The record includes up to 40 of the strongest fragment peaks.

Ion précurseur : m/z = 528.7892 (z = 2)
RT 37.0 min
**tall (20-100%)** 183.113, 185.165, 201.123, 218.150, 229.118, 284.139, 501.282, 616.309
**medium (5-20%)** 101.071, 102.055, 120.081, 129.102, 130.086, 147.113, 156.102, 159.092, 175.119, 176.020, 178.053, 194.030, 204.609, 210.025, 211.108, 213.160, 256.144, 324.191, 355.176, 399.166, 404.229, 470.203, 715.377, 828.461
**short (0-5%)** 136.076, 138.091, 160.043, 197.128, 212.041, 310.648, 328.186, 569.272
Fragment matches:
102.055 a1
129.102 y1-18
130.086 y1-17
147.113 y1
159.092 imm. W
185.165 internal VL-28
201.123 a2
211.108 b2-18
213.160 internal VL
218.150 y2
229.118 b2
256.144 internal PW-28
284.139 internal PW
324.191 b3-18
328.186 internal LVD
355.176 internal PWA
399.166 internal DPW
404.229 y3
470.203 internal DPWA
501.282 y4
616.309 y5
715.377 y6
828.461 y7
Best match: EVLVDPWAK [0.99]
Formula: C50H77N11O14; Matched intensity: 77%; Bonds covered: 7 of 8; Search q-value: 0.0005; Order not fixed by the main ion series: E1-V2

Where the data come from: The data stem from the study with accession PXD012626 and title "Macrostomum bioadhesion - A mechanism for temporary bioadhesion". The sample originates from Macrostomum lignano. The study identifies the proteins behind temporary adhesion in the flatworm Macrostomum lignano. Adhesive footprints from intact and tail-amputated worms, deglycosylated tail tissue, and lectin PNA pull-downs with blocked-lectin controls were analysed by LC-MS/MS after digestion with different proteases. Recorded for this sample: strain: DV1; material: adhesive footprints. Digest: trypsin. Instrument: Q Exactive (fragmentation by HCD).